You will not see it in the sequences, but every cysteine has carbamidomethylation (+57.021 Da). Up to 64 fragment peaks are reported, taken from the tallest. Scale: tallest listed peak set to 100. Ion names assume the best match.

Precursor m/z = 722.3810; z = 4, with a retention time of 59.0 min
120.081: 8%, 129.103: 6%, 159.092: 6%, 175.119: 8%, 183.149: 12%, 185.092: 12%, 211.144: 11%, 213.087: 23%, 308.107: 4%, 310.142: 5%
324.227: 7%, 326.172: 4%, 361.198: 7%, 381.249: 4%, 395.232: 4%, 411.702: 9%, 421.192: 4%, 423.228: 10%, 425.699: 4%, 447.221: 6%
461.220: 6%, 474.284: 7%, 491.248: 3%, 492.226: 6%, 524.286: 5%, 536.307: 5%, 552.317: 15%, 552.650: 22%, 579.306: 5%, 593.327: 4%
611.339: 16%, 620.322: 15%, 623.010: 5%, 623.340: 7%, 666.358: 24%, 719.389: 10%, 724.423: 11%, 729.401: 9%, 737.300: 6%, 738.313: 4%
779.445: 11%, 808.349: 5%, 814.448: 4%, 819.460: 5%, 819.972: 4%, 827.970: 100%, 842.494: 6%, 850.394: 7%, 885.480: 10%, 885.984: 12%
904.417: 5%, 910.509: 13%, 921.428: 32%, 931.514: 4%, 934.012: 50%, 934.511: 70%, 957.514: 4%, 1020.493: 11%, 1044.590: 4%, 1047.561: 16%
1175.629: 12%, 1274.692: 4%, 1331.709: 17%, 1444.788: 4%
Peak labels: 120.08 is F immonium; 159.09 is W immonium; 175.12 is y1; 183.15 is internal PL-28; 185.09 is internal PD-28; 211.14 is internal PL; 213.09 is internal PD; 308.11 is internal CF; 310.14 is internal PDP; 324.23 is internal PLL; 326.17 is internal DPL; 361.20 is y2; 381.25 is internal LAVP; 421.19 is internal CFL; 425.70 is b6^2+; 461.22 is b7^2+; 474.28 is y3; 492.23 is internal CFLA; 524.29 is y7^2+; 536.31 is internal PDPLL; 552.32 is y13^3+; 552.65 is y13^3+ M+1; 593.33 is y4-18; 611.34 is y4; 623.01 is y15^3+; 623.34 is y15^3+ M+1; 666.36 is y10^2+; 724.42 is y5; 737.30 is b5; 779.45 is y12^2+; 819.46 is y13-17^2+; 827.97 is y13^2+; 850.39 is b6; 885.48 is y14^2+; 885.98 is y14^2+ M+1; 904.42 is b7-17; 910.51 is y6; 921.43 is b7; 934.01 is y15^2+; 934.51 is y15^2+ M+1; 1020.49 is b8; 1047.56 is y7; 1175.63 is y8; 1274.69 is y9; 1331.71 is y10; 1444.79 is y11
Suggested sequence: DWKCFLAVPDPLLGVQHWLHLWR [99%]
Modified residues: only the fixed ones; Molecular formula: C139H200N36O30S; Calculated monoisotopic mass: 2885.4952 Da; Precursor error: -0.1 ppm; Matched intensity: 85%; Backbone bonds with an ion: 18 of 22; Observed mass: 2885.495 Da

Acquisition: Recorded for this sample: run type: standard. Fragmentation was carried out by HCD. Origin: chemical peptide synthesis.